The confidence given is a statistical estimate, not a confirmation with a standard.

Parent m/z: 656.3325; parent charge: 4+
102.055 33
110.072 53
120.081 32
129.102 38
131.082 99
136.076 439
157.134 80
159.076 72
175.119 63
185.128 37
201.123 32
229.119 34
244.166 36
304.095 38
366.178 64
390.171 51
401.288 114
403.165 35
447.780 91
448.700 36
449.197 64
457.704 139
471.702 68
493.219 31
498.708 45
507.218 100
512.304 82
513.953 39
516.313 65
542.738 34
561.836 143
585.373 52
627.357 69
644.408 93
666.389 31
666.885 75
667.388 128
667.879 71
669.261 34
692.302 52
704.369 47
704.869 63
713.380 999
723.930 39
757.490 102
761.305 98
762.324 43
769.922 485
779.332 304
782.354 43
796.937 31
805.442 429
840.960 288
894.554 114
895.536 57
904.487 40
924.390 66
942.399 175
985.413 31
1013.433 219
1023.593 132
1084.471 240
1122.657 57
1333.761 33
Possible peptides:
#1 VEHPDNSYAALDGMVEHIKDILR [99%]
PTMs: none
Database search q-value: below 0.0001
Taxon: Cellulophaga lytica
Order not shown by the fragments: V1-E2, P4-N6, D12-G13
Ions assigned:
102.055 33 imm. E
110.072 53 imm. H
120.081 32 ?
129.102 38 ?
131.082 99 ?
136.076 439 imm. Y
157.134 80 internal AL-CO
159.076 72 ?
175.119 63 y1
185.128 37 internal AL
201.123 32 a2
229.119 34 b2
244.166 36 ?
304.095 38 internal DGM
366.178 64 b3
390.171 51 b7^2+
401.288 114 y3
403.165 35 internal DGMV
447.780 91 y7^2+
448.700 36 ?
449.197 64 ?
457.704 139 ?
471.702 68 b8^2+
493.219 31 ?
498.708 45 b9-NH3^2+
507.218 100 b9^2+
512.304 82 y8^2+
513.953 39 ?
516.313 65 y4
542.738 34 b10^2+
561.836 143 y9^2+
585.373 52 ?
627.357 69 y10^2+
644.408 93 y5
666.389 31 ?
666.885 75 ?
667.388 128 ?
667.879 71 ?
669.261 34 ?
692.302 52 b6
704.369 47 y12-H2O^2+
704.869 63 y12-NH3^2+
713.380 999 y12^2+
723.930 39 ?
757.490 102 y6
761.305 98 ?
762.324 43 ?
769.922 485 y13^2+
779.332 304 b7
782.354 43 ?
796.937 31 ?
805.442 429 y14^2+
840.960 288 y15^2+
894.554 114 y7
895.536 57 ?
904.487 40 ?
924.390 66 b8-H2O
942.399 175 b8
985.413 31 ?
1013.433 219 b9
1023.593 132 y8
1084.471 240 b10
1122.657 57 y9
1333.761 33 ?

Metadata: The study covers Cellulophaga lytica and Pseudosulfitobacter pseudonitzschiae. Sample conditions: material: cells from agar colonies; medium: RMAR agar (1.2% agar). Proteins were cut into peptides with trypsin. Setup: Orbitrap Exploris 480, HCD.